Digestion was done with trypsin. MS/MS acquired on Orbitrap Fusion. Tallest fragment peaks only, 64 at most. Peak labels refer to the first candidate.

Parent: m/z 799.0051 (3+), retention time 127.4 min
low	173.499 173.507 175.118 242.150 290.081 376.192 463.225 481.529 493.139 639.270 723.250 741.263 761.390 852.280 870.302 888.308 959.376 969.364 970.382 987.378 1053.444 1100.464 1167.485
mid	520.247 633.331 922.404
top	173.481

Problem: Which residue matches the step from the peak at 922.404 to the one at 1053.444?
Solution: The interval measures 131.040 and matches methionine (M), residue mass 131.040.

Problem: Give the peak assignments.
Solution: {"y1 +R": 175.118, "y3 +SN": 376.192, "y4 +S": 463.225, "y5 +G": 520.247, "y6 +I": 633.331, "y7 +Q": 761.390, "y8 +C(+58.01)": 922.404, "y9 +M": 1053.444, "y10 +N": 1167.485, "b7": 888.308, "b8 +V": 987.378, "b9 +L": 1100.464, "y11-H2O++": 639.270, "b4-H2O": 493.139, "b7-H2O": 870.302, "b8-H2O": 969.364, "a8": 959.376}

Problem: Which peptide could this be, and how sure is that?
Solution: EGYC(+58.01)FTEVLQNMC(+58.01)QIGSSNR [99%]

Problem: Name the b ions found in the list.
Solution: b7, b8 and b9.

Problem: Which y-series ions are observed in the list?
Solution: y1, y3, y4, y5, y6, y7, y8, y9 and y10.

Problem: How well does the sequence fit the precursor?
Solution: Calc. m/z 799.0048, error +0.4 ppm.

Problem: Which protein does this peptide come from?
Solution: Fibrillin-1 (FBN1, Q9TV36), residues 2336 to 2355; number of other genes with the same peptide: 8.